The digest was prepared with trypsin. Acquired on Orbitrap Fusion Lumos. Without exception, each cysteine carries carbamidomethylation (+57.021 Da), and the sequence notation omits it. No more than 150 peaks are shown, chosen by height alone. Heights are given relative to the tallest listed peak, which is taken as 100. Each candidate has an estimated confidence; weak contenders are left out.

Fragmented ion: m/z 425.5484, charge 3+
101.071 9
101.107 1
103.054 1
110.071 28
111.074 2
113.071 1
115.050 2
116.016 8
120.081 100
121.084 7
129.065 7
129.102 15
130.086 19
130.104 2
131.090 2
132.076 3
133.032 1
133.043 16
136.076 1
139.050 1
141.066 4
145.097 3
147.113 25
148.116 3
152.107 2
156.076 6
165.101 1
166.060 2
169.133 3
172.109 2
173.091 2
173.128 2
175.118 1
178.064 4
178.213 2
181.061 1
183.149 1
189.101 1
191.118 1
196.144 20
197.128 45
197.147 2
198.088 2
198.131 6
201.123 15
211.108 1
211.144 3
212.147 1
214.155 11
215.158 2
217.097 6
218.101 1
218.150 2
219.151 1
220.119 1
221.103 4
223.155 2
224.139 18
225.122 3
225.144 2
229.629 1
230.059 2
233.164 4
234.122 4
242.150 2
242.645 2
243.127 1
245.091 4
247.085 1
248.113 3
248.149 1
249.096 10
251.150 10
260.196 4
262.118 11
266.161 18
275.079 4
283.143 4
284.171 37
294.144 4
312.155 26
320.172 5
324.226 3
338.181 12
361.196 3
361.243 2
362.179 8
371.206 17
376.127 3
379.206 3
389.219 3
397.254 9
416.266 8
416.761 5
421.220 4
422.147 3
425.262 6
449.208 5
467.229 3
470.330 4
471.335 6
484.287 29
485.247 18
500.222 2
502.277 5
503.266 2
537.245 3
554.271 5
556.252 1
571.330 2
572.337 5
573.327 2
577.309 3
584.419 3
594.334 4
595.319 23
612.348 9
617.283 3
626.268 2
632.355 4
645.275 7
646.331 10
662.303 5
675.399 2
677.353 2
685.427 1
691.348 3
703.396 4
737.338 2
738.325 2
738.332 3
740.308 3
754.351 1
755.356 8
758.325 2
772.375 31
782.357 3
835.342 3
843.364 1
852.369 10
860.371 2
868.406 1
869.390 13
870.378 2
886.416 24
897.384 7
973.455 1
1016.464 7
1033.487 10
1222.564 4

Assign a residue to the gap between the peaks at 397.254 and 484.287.
Spacing 87.033 -> serine (S), residue mass 87.032.

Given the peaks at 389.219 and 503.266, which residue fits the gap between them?
Between the peaks lies a gap of 114.047, matching asparagine (N), for which the residue mass is 114.043.

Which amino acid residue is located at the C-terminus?
Lysine, K.

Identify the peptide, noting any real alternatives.
QLFNCQSLHK
ID confidence: high, 99%
Alternative assignments: nothing close

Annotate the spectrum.
147.113 [y1+], 284.171 [y2+], 397.254 [y3+], 484.287 [y4+], 242.645 [y4++], 612.348 [y5+], 772.375 [y6+], 886.416 [y7+], 1033.487 [y8+], 242.150 [b2+], 389.219 [b3+], 503.266 [b4+], 129.102 [y1-H2O+], 130.086 [y1-NH3+], 266.161 [y2-H2O+], 594.334 [y5-H2O+], 595.319 [y5-NH3+], 755.356 [y6-NH3+], 868.406 [y7-H2O+], 869.390 [y7-NH3+], 1016.464 [y8-NH3+], 224.139 [b2-H2O+], 225.122 [b2-NH3+], 371.206 [b3-H2O+], 485.247 [b4-H2O+], 645.275 [b5-H2O+], 860.371 [b7-H2O+], 973.455 [b8-H2O+], 556.252 [b9-NH3++], 101.071 [a1+], 214.155 [a2+], 173.128 [int SL-CO], 201.123 [int SL], 223.155 [int LH-CO], 234.122 [int FN-CO], 247.085 [int NC-CO], 251.150 [int LH], 262.118 [int FN], 275.079 [int NC], 320.172 [int SLH-H2O], 338.181 [int SLH], 376.127 [int CQS], 422.147 [int FNC], 101.107 [Imm-K], 110.071 [Imm-H], 120.081 [Imm-F], 133.043 [Imm-C(cam)], 111.074 [Imm-H isotope], 121.084 [Imm-F isotope], 130.104 [y1-H2O+ isotope], 131.090 [y1-NH3+ isotope], 148.116 [y1+ isotope], 215.158 [a2+ isotope], 225.144 [b2-H2O+ isotope]

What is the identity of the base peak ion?
Identity of m/z 120.081: Imm-F - the immonium ion of phenylalanine.

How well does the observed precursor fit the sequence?
Theory gives m/z 425.5485; the error is then -0.3 ppm.

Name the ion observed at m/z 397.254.
The signal at m/z 397.254 corresponds to y3+, namely the last 3 residues (LHK), charge 1+.

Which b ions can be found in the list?
b2, b3 and b4.